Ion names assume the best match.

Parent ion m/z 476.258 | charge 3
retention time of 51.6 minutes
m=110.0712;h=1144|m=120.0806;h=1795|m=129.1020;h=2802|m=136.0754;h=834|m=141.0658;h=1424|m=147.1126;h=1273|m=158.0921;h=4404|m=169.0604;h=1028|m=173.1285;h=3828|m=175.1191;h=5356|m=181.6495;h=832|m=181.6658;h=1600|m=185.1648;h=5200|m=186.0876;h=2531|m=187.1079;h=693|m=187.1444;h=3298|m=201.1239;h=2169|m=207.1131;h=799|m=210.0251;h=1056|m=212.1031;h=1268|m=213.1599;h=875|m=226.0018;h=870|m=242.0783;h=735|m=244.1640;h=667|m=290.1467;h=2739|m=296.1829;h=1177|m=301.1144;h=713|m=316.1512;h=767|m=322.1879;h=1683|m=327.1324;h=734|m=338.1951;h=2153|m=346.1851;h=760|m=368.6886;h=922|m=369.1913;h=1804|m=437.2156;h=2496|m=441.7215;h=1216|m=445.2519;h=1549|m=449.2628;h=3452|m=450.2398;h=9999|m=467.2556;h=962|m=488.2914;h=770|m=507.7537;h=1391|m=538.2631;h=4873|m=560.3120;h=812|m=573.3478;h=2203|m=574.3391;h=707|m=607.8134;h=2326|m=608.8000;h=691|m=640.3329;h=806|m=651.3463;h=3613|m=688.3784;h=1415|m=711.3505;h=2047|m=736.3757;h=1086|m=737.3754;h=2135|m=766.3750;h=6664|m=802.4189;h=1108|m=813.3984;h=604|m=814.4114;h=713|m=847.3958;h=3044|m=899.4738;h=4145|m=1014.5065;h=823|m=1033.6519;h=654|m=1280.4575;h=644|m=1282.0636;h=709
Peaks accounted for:
| m/z | ion |
|---|---|
| 175.1191 | y1 +R |
| 346.1851 | y3 +NG |
| 445.2519 | y4 +V |
| 573.3478 | y5 +K |
| 688.3784 | y6 +D |
| 802.4189 | y7 +N |
| 899.4738 | y8 +P |
| 450.2398 | y8^2 |
| 1014.5065 | y9 +D |
| 507.7537 | y9^2 |
| 607.8134 | y11^2 +SL |
| 213.1599 | b2 +LV |
| 158.0921 | y1-NH3 |
| 441.7215 | y8-NH3^2 |
| 185.1648 | a2 |
| 316.1512 | internal SLD |
| 327.1324 | internal DPN |
Candidate: LVSLDPNDKVNGR (high, 99%)
Mods: none
Chemical formula: C60H103N19O21
Monoisotopic mass: 1425.7576 Da
Explained intensity: 36%
Taxon: Mycobacterium tuberculosis
Stretches of unproven order: L1-V2, S3-L4, N11-G12

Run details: Taxon: Mycobacterium tuberculosis H37Rv. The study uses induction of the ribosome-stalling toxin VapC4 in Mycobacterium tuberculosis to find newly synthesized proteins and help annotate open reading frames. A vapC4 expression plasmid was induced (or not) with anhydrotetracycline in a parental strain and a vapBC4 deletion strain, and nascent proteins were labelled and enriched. Digestion of the proteins employed trypsin. Note that the instrument was Orbitrap Eclipse.